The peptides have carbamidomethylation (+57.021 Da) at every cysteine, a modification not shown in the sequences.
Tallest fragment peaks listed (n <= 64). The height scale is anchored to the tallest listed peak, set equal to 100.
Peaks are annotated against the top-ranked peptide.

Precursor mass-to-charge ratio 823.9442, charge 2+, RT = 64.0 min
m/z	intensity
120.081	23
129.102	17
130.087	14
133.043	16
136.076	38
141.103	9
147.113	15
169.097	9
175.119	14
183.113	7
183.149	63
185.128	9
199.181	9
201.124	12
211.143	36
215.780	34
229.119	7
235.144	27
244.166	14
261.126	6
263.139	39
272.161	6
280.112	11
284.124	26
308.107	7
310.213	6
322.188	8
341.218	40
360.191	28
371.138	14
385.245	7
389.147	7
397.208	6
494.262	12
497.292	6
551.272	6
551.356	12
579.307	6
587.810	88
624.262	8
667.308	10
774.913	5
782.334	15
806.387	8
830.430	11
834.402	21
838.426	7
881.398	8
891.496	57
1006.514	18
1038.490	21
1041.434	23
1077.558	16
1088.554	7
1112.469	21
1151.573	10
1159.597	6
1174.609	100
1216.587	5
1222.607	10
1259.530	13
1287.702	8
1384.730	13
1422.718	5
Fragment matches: 147.113 -> y1 +K, 244.166 -> y2 +P, 341.218 -> y3 +P, 551.356 -> y5 +PL, 891.496 -> y8 +PNE, 1006.514 -> y9 +D, 1077.558 -> y10 +A, 1174.609 -> y11 +P, 587.810 -> y11^2, 1287.702 -> y12 +L, 1384.730 -> y13 +P, 263.139 -> b2 +VY, 360.191 -> b3 +P, 129.102 -> y1-H2O, 130.087 -> y1-NH3, 235.144 -> a2, 141.103 -> internal PA-CO, 169.097 -> internal PA, 183.149 -> internal PL-CO, 211.143 -> internal PL, 284.124 -> internal PAD, 397.208 -> internal LPAD, 494.262 -> internal PLPAD, 624.262 -> internal PADPNE, 136.076 -> imm Y
Hits:
1. VYPLPADPNEPLPPK (almost certain, 99%)
PTMs: none; Chemical formula: C78H119N17O22; Calculated mass: 1645.8716 Da; Precursor mass error: +1.4 ppm; Cleavages seen: 10 of 14; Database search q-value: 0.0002; Measured neutral mass: 1645.874 Da
Apparently also in the isolation window: EVCFACVDSEEFR, charge 2, m/z 824.35; its peaks: 175.119 -> y1, 229.119 -> b2, 322.188 -> y2, 389.147 -> b3, 667.308 -> y5, 782.334 -> y6, 881.398 -> y7, 1041.434 -> y8, 1112.469 -> y9, 1259.530 -> y10

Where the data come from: Digestion of the proteins employed trypsin. The mass spectrometer used was Q Exactive HF-X, with HCD as the fragmentation method.